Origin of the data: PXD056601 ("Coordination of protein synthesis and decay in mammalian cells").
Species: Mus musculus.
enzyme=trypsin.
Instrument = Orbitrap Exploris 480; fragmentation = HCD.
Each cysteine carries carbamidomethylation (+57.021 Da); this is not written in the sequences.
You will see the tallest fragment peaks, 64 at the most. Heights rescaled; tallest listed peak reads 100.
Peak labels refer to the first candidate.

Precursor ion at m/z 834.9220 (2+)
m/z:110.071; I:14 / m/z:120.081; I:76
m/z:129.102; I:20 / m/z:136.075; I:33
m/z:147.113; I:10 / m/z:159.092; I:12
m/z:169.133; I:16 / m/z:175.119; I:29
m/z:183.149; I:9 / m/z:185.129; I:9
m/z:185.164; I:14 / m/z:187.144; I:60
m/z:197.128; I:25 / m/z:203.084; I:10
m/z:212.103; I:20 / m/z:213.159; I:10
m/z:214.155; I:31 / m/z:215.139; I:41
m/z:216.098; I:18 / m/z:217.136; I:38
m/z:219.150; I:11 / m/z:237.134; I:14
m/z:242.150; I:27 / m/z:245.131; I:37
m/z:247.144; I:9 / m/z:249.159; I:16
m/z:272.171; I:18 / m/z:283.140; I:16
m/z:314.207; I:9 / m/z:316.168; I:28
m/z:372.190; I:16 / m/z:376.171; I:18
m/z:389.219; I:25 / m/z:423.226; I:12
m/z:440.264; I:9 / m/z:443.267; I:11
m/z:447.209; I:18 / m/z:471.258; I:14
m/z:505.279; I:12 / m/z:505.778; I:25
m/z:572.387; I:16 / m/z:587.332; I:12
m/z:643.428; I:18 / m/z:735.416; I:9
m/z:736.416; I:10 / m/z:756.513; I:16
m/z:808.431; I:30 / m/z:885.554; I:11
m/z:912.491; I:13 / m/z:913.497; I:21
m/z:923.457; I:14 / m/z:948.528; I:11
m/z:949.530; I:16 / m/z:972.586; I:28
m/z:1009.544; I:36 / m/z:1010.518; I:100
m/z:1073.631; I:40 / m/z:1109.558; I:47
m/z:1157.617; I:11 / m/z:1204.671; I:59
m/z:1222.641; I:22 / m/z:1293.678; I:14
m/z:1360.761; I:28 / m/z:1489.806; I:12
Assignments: {"y1": 175.12, "y7": 808.43, "y8": 923.46, "y10": 1109.56, "y11": 1222.64, "y12": 1293.68, "b2": 245.13, "b3": 376.17, "b4": 447.21, "a2": 217.14, "int. LMA": 316.17, "imm F": 120.08}
Interpretation: MLMALVSDSALFNTR
Certainty: very strong, 99%
Other contenders: none
Modified residues: none; Monoisotopic mass: 1667.8375 Da; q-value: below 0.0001; From protein: Cytosolic phospholipase A2 (Pla2g4a, P47713); Species: Mus musculus; Residues the ladder does not order: M1-L2, V6-S7, S9-T14
Looks chimeric with: VHLTGINVNPNALFPPVEFPAPR/3 at m/z 833.79, with b2 237.13, y2 272.17, y4 440.26, y5 587.33, b7 735.42, y8 912.49, b9 948.53, y9 1009.54